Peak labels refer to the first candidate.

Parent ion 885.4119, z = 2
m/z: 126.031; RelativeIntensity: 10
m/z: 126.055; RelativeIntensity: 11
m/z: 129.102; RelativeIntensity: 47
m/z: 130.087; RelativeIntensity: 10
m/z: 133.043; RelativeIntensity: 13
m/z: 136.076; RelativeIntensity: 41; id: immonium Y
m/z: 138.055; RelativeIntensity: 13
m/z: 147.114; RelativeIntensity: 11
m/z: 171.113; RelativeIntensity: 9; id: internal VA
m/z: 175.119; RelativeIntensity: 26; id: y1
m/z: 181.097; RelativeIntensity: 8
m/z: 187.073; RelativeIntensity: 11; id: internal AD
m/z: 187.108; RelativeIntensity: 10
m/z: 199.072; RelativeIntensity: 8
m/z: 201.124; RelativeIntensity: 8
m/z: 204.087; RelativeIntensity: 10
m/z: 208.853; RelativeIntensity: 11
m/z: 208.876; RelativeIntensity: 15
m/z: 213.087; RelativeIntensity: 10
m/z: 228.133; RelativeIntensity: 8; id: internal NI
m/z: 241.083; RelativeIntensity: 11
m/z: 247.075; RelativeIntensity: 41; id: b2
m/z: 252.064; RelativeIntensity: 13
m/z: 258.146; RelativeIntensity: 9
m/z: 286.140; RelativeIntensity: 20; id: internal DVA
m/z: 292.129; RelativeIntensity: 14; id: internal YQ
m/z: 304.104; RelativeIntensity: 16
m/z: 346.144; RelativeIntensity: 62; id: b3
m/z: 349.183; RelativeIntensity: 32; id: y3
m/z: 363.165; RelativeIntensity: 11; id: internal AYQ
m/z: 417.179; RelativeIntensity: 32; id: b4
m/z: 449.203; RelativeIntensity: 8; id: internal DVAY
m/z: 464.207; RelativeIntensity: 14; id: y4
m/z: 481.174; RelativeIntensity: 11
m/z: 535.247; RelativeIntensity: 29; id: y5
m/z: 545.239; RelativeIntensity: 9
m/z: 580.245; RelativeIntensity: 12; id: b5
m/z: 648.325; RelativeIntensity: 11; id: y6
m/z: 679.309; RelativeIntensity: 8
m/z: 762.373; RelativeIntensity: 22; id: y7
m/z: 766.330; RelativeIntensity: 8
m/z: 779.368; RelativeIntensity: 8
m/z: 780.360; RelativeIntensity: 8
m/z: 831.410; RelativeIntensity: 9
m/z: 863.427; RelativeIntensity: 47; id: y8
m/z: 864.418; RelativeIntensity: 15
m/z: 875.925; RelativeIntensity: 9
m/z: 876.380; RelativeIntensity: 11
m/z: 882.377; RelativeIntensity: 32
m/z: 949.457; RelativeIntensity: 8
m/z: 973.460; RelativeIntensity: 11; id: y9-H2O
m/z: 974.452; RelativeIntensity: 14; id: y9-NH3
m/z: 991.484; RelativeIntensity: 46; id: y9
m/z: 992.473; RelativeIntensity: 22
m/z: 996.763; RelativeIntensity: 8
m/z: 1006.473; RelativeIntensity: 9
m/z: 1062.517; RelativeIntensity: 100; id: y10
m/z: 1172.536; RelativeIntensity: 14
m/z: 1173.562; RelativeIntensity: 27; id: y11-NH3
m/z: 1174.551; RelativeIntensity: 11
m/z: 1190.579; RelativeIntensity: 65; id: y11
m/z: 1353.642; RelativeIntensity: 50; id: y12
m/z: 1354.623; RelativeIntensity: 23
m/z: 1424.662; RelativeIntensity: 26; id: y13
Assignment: MDVAYQAQTNIADSSR, 0.99
Mods: none
Cleavages seen: 13 of 15
Measured neutral mass: 1768.809 Da

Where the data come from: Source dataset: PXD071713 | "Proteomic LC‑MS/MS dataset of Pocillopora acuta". The sample was sourced from Pocillopora acuta. The sample: material: whole larvae (pool of 10); time: stage 4 settler. The peptides result from digestion with trypsin. Instrument and fragmentation method: Q Exactive HF, HCD.